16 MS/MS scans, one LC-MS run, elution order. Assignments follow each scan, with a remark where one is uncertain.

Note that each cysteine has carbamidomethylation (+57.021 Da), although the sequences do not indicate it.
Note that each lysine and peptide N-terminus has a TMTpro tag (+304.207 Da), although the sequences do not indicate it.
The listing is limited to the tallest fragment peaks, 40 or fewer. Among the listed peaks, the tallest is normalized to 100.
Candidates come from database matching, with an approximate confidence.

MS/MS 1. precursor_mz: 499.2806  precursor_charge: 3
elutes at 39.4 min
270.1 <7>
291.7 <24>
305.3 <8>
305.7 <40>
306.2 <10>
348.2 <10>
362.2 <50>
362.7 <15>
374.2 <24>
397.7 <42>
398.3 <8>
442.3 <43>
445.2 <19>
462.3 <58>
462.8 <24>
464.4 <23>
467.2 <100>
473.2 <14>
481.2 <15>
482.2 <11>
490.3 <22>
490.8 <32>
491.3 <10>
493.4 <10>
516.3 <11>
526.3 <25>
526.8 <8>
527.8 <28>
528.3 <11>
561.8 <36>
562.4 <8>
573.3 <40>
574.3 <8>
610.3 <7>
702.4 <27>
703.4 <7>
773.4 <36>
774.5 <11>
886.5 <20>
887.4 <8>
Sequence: HPAIAEGAAGAAR
Reliability: 0.99
PTMs: only the fixed ones
Source protein: 8-amino-7-oxononanoate synthase (KY5_0381c, A0A291Q0Z3)
Annotated peaks: 374.2 [y4] | 445.2 [y5] | 516.3 [y6] | 573.3 [y7] | 702.4 [y8] | 773.4 [y9] | 886.5 [y10] | 527.8 [y12^2] | 442.3 [b1] | 270.1 [b2^2] | 610.3 [b3] | 305.7 [b3^2] | 362.2 [b4^2] | 397.7 [b5^2] | 462.3 [b6^2] | 490.8 [b7^2] | 526.3 [b8^2] | 561.8 [b9^2] | 493.4 [precursor-H2O^3] | 574.3 [y7 iso1] | 703.4 [y8 iso1] | 774.5 [y9 iso1] | 887.4 [y10 iso1]

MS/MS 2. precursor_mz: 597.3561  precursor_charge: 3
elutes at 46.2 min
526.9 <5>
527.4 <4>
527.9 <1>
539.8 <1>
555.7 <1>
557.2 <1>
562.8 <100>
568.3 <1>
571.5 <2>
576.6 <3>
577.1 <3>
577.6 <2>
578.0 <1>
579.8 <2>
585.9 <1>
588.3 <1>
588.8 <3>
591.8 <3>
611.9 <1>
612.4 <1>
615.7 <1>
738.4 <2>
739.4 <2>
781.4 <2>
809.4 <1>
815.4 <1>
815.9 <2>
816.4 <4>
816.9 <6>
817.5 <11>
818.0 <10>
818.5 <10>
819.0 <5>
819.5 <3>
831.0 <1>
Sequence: KVTDAVHAAGGR
Reliability: 0.90
PTMs: only the fixed ones
Source protein: 2,4-dienoyl-CoA reductase [NADPH] (KY5_1781c, A0A291Q514)
Annotated peaks: 738.4 [y8] | 562.8 [b5^2]

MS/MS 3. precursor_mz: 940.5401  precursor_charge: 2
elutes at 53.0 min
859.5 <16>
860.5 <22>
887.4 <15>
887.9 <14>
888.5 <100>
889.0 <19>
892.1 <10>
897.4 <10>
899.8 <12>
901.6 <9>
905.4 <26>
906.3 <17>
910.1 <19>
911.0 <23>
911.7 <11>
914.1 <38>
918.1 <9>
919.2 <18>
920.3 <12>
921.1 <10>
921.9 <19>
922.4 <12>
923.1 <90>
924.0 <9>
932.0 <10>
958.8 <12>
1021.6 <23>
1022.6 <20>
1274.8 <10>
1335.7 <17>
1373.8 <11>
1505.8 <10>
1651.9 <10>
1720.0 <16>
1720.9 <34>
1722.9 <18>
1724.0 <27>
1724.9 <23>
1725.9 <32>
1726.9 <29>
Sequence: AGLPTDREEVGK
Reliability: 0.60
Annotated peaks: 1021.6 [y6] | 859.5 [b6]

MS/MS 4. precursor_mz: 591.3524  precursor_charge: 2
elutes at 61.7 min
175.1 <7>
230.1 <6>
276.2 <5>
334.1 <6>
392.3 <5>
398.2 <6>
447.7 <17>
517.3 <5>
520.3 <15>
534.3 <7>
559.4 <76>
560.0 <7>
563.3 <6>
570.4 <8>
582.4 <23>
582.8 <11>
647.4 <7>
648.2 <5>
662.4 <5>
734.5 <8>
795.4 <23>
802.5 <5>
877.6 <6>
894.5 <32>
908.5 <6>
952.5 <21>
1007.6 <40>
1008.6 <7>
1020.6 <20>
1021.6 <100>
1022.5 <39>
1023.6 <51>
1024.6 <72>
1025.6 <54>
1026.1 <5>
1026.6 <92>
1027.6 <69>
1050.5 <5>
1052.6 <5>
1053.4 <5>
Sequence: SQFQVLR
Reliability: 0.90
PTMs: only the fixed ones
Source protein: Chaperone protein DnaK (KY5_6294c, A0A291QIA0)
Annotated peaks: 175.1 [y1] | 662.4 [y5] | 392.3 [b1] | 520.3 [b2] | 795.4 [b4] | 894.5 [b5] | 1007.6 [b6] | 877.6 [b5-NH3] | 582.4 [precursor-H2O^2] | 1008.6 [b6 iso1]

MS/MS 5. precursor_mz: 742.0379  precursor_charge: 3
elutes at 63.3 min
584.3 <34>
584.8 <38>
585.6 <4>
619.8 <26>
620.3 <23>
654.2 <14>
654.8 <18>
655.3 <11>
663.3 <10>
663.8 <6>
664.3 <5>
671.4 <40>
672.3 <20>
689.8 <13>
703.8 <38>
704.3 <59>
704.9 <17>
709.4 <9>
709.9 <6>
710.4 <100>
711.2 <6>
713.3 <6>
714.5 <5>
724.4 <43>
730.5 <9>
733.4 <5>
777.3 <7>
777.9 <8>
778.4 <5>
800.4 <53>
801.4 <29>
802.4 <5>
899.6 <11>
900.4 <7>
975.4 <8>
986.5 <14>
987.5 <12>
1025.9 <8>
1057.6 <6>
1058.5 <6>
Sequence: AM(+15.99)WGSDQAASVEPQGLTR
Reliability: 0.90
PTMs: oxidation on M2
Source protein: N-acetylneuraminate synthase (KY5_4998, A0A291QES1)
Annotated peaks: 671.4 [y6] | 800.4 [y7] | 899.6 [y8] | 986.5 [y9] | 1057.6 [y10] | 709.4 [b3] | 663.3 [b10^2] | 703.8 [b11-H2O^2] | 619.8 [b9^2 or y12-H2O^2] | 672.3 [y6 iso1] | 801.4 [y7 iso1] | 900.4 [y8 iso1]

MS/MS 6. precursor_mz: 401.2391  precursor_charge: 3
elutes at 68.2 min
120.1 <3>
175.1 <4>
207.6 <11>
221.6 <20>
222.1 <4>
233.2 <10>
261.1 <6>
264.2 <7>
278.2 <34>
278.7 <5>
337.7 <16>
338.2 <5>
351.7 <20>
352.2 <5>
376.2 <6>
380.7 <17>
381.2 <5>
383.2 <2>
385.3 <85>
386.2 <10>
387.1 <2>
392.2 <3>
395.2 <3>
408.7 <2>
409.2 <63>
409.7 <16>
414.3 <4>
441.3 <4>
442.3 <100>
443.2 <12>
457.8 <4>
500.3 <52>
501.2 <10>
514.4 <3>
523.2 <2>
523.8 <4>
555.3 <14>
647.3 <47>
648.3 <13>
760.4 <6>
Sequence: HLFDPLR
Reliability: 0.99
PTMs: only the fixed ones
Source protein: DNA double-strand break repair Rad50 ATPase (KY5_6483, A0A291QIF9)
Annotated peaks: 175.1 [y1] | 385.3 [y3] | 500.3 [y4] | 647.3 [y5] | 760.4 [y6] | 380.7 [y6^2] | 442.3 [b1] | 221.6 [b1^2] | 555.3 [b2] | 278.2 [b2^2] | 351.7 [b3^2] | 409.2 [b4^2] | 457.8 [b5^2] | 514.4 [b6^2] | 414.3 [a1] | 120.1 [immonium F] | 386.2 [y3 iso1] | 443.2 [b1 iso1] | 501.2 [y4 iso1] | 648.3 [y5 iso1]

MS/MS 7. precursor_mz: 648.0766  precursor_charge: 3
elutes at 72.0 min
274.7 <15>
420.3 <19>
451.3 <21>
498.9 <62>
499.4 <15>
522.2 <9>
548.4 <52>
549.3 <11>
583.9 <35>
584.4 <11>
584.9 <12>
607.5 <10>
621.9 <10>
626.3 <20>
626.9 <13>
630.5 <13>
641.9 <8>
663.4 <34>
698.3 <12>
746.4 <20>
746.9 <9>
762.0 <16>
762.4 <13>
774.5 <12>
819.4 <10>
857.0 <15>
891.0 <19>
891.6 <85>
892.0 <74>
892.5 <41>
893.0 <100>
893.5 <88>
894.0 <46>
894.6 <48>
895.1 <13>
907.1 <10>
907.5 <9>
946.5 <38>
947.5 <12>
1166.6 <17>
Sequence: DQILGDLKK
Reliability: 0.99
PTMs: only the fixed ones
Source protein: Cell division protein FtsX (KY5_3128c, A0A291Q9F0)
Annotated peaks: 451.3 [y1] | 498.9 [y3^2] | 698.3 [y7^2] | 762.0 [y8^2] | 420.3 [b1] | 548.4 [b2] | 274.7 [b2^2] | 774.5 [b4] | 946.5 [b6] | 746.4 [b8^2] | 549.3 [b2 iso1] | 947.5 [b6 iso1]

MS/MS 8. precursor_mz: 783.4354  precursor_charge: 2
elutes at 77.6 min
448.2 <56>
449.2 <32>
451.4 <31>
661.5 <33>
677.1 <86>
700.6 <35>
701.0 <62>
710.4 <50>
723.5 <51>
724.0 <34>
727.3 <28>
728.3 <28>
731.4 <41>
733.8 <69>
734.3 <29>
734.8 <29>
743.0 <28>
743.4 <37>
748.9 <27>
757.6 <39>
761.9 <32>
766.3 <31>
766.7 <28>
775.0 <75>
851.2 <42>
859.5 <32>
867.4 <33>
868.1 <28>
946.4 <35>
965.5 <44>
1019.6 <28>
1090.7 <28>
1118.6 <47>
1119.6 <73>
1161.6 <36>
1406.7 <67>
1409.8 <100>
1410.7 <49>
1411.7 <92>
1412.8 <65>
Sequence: TAALATLGDLCR
Reliability: 0.90
PTMs: only the fixed ones
Source protein: Aminopeptidase N (KY5_1979c, A0A291Q691)
Annotated peaks: 448.2 [y3] | 661.5 [b4] | 946.4 [b7] | 1118.6 [b9] | 1090.7 [a9]

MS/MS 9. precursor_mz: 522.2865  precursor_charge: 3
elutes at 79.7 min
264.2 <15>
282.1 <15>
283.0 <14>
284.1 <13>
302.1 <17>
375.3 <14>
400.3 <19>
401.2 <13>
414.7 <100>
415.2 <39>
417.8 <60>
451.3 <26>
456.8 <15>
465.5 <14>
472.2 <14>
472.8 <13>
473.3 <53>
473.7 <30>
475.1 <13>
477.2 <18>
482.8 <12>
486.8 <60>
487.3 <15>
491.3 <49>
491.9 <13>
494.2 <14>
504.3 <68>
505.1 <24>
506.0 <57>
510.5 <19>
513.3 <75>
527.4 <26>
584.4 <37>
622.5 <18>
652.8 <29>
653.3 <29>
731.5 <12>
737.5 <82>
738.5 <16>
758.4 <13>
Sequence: FVADPFGPPGTR
Reliability: 0.90
PTMs: only the fixed ones
Source protein: Siderophore biosynthesis non-ribosomal peptide synthetase modules, Bacillibactin synthetase component F (KY5_0656c, A0A291Q2H8)
Annotated peaks: 527.4 [y5] | 584.4 [y6] | 731.5 [y7] | 414.7 [y8^2] | 472.2 [y9^2] | 622.5 [b3] | 737.5 [b4] | 491.3 [b6^2] | 738.5 [b4 iso1]

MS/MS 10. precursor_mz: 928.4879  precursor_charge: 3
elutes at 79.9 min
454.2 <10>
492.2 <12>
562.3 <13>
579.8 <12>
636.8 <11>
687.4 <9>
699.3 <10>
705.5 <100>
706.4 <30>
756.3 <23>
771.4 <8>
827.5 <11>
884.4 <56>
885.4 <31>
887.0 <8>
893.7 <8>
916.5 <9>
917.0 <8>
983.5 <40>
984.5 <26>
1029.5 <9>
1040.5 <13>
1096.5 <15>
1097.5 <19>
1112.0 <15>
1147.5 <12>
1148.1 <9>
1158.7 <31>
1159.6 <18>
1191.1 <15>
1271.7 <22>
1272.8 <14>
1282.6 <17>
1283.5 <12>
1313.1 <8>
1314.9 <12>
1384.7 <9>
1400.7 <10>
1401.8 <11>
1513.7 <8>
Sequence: VDSVPNLEIETGEIVGAGHASATGR
Reliability: 0.99
PTMs: only the fixed ones
Annotated peaks: 562.3 [y6] | 699.3 [y7] | 756.3 [y8] | 827.5 [y9] | 884.4 [y10] | 983.5 [y11] | 492.2 [y11^2] | 1096.5 [y12] | 1282.6 [y14] | 1040.5 [y21^2] | 705.5 [b4] | 916.5 [b6] | 1029.5 [b7] | 1158.7 [b8] | 1271.7 [b9] | 1400.7 [b10] | 1112.0 [b19^2] | 1147.5 [b20^2] | 687.4 [b4-H2O] | 579.8 [b8^2 or y18-H2O^3] | 1191.1 [y24^2 or b21^2] | 706.4 [b4 iso1] | 885.4 [y10 iso1] | 984.5 [y11 iso1] | 1159.6 [b8 iso1] | 1272.8 [b9 iso1] | 1283.5 [y14 iso1]

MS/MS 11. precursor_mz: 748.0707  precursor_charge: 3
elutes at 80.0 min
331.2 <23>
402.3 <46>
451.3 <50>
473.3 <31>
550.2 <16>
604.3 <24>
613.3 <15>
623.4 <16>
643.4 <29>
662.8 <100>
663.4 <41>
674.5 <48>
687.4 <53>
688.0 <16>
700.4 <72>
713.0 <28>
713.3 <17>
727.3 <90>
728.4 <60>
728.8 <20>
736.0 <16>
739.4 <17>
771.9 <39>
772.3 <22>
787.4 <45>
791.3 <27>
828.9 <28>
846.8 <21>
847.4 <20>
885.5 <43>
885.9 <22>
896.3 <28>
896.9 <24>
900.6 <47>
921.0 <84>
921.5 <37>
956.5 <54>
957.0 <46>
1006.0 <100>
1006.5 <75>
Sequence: ADVYGTASSSVLSGGLAAVGR
Reliability: 0.90
PTMs: only the fixed ones
Source protein: PNPLA domain-containing protein (KY5_6746c, A0A291QJW7)
Annotated peaks: 331.2 [y3] | 402.3 [y4] | 473.3 [y5] | 643.4 [y7] | 700.4 [y8] | 787.4 [y9] | 900.6 [y10] | 728.8 [b12^2] | 771.9 [b13^2] | 828.9 [b15^2] | 885.5 [b16^2] | 921.0 [b17^2] | 956.5 [b18^2] | 1006.0 [b19^2] | 613.3 [b10-H2O^2] | 662.8 [b11-H2O^2]

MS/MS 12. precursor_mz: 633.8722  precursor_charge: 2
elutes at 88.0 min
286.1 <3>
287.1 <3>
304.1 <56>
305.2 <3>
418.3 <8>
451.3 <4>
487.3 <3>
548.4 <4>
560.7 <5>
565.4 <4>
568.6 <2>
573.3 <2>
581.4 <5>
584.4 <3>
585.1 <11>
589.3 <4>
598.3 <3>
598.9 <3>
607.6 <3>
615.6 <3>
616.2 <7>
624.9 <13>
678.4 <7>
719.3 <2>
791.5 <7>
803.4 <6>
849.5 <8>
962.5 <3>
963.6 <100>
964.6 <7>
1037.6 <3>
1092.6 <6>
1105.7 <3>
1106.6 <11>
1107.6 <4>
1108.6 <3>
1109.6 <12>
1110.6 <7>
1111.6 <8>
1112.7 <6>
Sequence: LFLLGDER
Reliability: 0.99
PTMs: only the fixed ones
Annotated peaks: 304.1 [y2] | 589.3 [y5] | 849.5 [y7] | 418.3 [b1] | 565.4 [b2] | 678.4 [b3] | 791.5 [b4] | 963.6 [b6] | 1092.6 [b7] | 287.1 [y2-NH3] | 548.4 [b2-NH3] | 624.9 [precursor-H2O^2] | 964.6 [b6 iso1]

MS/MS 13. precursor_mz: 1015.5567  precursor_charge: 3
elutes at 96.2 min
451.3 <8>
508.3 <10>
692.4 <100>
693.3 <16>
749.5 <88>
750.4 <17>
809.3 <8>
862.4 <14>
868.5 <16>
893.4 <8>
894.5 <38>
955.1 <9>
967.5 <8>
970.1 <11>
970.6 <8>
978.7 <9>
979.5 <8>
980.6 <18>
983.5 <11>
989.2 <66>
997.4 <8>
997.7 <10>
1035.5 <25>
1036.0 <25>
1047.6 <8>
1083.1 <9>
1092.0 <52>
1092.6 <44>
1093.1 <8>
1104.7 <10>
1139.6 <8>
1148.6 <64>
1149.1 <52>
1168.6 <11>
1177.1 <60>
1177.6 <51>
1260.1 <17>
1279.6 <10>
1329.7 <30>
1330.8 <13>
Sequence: VELGWGTGPGAPDADASALLLGPSGK
Reliability: 0.90
PTMs: only the fixed ones
Source protein: Tellurium resistance protein TerA (KY5_0837c, A0A291Q2Z3)
Annotated peaks: 451.3 [y1] | 508.3 [y2] | 692.4 [y4] | 749.5 [y5] | 862.4 [y6] | 894.5 [y16^2] | 1047.6 [b7] | 1104.7 [b8] | 1329.7 [b11] | 1035.5 [b19^2] | 1092.0 [b20^2] | 1148.6 [b21^2] | 1177.1 [b22^2] | 970.1 [b18-H2O^2] | 1083.1 [b20-H2O^2] | 1139.6 [b21-H2O^2] | 1260.1 [b24-H2O^2] | 693.3 [y4 iso1] | 750.4 [y5 iso1] | 1330.8 [b11 iso1]

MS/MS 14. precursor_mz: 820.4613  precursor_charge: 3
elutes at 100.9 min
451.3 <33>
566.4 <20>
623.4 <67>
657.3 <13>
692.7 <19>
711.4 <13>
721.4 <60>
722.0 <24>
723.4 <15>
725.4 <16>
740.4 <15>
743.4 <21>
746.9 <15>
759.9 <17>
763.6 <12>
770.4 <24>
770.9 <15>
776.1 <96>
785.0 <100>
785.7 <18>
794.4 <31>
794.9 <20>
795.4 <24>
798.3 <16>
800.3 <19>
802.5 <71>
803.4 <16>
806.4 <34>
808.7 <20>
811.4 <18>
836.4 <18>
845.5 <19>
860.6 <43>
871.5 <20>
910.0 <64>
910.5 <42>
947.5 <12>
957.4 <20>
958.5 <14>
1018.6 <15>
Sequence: VTLELPADGQLFTFGDK
Reliability: 0.99
PTMs: only the fixed ones
Source protein: Cytochrome (KY5_6931, A0A291QJP6)
Annotated peaks: 451.3 [y1] | 566.4 [y2] | 623.4 [y3] | 770.4 [y4] | 871.5 [y5] | 1018.6 [y6] | 800.3 [y12^2] | 860.6 [b5] | 721.4 [b11^2] | 794.9 [b12^2] | 845.5 [b13^2] | 947.5 [b15^2] | 910.0 [b14-H2O^2]

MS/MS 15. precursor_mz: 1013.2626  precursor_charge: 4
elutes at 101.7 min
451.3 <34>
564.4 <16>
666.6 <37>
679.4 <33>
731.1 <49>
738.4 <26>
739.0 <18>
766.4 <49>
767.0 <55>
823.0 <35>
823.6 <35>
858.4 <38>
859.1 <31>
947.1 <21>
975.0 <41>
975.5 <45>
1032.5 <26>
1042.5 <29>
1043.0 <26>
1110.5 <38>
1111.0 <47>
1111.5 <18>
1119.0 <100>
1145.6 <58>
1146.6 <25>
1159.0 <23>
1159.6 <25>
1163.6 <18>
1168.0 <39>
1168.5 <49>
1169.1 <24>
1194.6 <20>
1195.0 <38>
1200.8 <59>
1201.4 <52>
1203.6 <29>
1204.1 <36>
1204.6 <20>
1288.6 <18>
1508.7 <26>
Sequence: EAGNQDLLWEALADGTIDCVVTDHSPSTADLK
Reliability: 0.90
PTMs: only the fixed ones
Source protein: allantoinase (KY5_6613, A0A291QIU8)
Annotated peaks: 451.3 [y1] | 564.4 [y2] | 679.4 [y3] | 738.4 [y11^2] | 975.0 [y15^2] | 1111.0 [y18^2] | 1168.5 [y19^2] | 1204.1 [y20^2] | 1163.6 [y29^3] | 1032.5 [b7] | 1145.6 [b8] | 1288.6 [b21^2] | 1508.7 [b25^2] | 1159.0 [y19-H2O^2] | 1194.6 [y20-H2O^2] | 1042.5 [b17-H2O^2] | 1146.6 [b8 iso1]

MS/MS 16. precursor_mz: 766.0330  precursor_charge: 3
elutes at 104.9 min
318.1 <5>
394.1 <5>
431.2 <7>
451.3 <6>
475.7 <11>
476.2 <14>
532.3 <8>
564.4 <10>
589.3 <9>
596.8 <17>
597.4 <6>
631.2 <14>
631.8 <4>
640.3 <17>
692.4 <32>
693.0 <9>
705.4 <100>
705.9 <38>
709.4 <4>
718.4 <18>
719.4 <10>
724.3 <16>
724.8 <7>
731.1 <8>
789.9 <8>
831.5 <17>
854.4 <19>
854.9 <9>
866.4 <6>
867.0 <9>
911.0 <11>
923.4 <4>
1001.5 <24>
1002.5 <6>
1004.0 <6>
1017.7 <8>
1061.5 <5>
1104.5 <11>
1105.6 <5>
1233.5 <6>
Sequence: HDDDYLESWLELWDR
Reliability: 0.99
PTMs: only the fixed ones
Source protein: Geranylgeranyl diphosphate reductase (KY5_4703, A0A291QDE6)
Annotated peaks: 476.2 [y3] | 589.3 [y4] | 718.4 [y5] | 831.5 [y6] | 1017.7 [y7] | 1104.5 [y8] | 1233.5 [y9] | 394.1 [b4^2] | 475.7 [b5^2] | 532.3 [b6^2] | 596.8 [b7^2] | 640.3 [b8^2] | 789.9 [b10^2] | 854.4 [b11^2] | 911.0 [b12^2] | 1004.0 [b13^2] | 1061.5 [b14^2] | 631.2 [b8-H2O^2] | 724.3 [b9-H2O^2] | 719.4 [y5 iso1] | 1105.6 [y8 iso1]

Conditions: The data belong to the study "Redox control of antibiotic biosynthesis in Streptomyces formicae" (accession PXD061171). The sample comes from Streptomyces formicae. Recorded for this sample: material: whole-cell biomass; medium: SFM agar; time: 5 days growth. Protease: trypsin. Instrument: Orbitrap Eclipse (fragmentation by CID). MS2 resolution: low (0.5 m/z tolerance).